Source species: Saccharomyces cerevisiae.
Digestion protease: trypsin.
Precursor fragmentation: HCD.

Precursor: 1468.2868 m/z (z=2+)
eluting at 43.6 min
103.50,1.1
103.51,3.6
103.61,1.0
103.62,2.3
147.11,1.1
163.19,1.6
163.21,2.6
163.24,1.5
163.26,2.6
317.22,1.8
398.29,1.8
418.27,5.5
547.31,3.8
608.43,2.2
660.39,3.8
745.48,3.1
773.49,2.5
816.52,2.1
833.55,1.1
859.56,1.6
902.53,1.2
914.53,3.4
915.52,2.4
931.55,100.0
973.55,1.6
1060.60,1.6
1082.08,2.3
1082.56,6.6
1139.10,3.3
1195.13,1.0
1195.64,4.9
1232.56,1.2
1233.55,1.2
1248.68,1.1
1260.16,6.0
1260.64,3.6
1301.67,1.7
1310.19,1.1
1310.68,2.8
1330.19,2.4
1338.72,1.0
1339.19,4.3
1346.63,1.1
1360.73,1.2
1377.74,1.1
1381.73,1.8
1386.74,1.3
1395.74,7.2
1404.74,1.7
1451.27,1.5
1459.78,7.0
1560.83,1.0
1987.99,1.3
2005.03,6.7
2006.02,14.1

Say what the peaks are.
y1 +K: 147.11
y3 +GI: 317.22
y4 +T: 418.27
y5 +E: 547.31
y6 +L: 660.39
y7 +I: 773.49
y8 +E: 902.53
y9 +A: 973.55
y10 +S: 1060.60
y12 +ST: 1248.68
y19: 2005.03
b3 +LRK: 398.29
b5 +PI: 608.43
b6 +H: 745.48
b7 +A: 816.52
b8 +D: 931.55
b22^2: 1195.13
b24^2 +ET: 1310.19
y19-NH3: 1987.99
y24-H2O^2: 1260.64
b8-NH3: 914.53
b24-NH3^2: 1301.67
b25-NH3^2: 1330.19
p-NH3^2: 1459.78
b24^2 iso1: 1310.68
y19 iso1: 2006.02

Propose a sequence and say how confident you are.
LRKPIHADPPSFAEQSTSAEILETGIK (firm)